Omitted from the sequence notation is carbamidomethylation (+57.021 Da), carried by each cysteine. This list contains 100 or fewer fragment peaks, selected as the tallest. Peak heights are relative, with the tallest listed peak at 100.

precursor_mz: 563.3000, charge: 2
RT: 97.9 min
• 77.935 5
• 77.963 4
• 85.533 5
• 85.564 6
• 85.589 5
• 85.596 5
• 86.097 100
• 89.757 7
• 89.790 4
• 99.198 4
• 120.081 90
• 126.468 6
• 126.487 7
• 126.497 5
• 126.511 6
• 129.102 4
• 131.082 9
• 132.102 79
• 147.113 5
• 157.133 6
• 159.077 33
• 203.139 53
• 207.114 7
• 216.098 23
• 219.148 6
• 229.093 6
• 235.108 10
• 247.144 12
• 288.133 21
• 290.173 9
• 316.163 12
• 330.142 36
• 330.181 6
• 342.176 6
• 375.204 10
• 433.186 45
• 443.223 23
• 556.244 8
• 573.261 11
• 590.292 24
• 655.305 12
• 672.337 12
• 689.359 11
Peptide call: TNNLFVFSAL [0.99]
Calculated monoisotopic mass: 1124.5866 Da | Mass error: -1.0 ppm | Share of listed intensity explained: 75% | Precursor neutral mass: 1124.585 Da | Order not shown by the fragments: T1-N2
Peak assignments: 132.10 y1 | 203.14 y2 | 290.17 y3 | 216.10 b2 | 330.14 b3 | 443.22 b4 | 590.29 b5 | 689.36 b6 | 573.26 b5-NH3 | 672.34 b6-NH3 | 131.08 int(SA-CO) | 159.08 int(SA) | 207.11 int(FS-CO) | 219.15 int(FV-CO) | 229.09 int(NN) | 235.11 int(FS) | 247.14 int(FV) | 342.18 int(NNL) | 375.20 int(NLF) | 86.10 immonium L/I | 120.08 immonium F

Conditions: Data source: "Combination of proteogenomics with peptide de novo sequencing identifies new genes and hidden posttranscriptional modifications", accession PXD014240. Species: Sordaria macrospora. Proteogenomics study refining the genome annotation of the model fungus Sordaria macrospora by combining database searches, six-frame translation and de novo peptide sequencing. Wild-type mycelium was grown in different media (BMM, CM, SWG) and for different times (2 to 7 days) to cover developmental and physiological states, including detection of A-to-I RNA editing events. Protein cleavage by trypsin.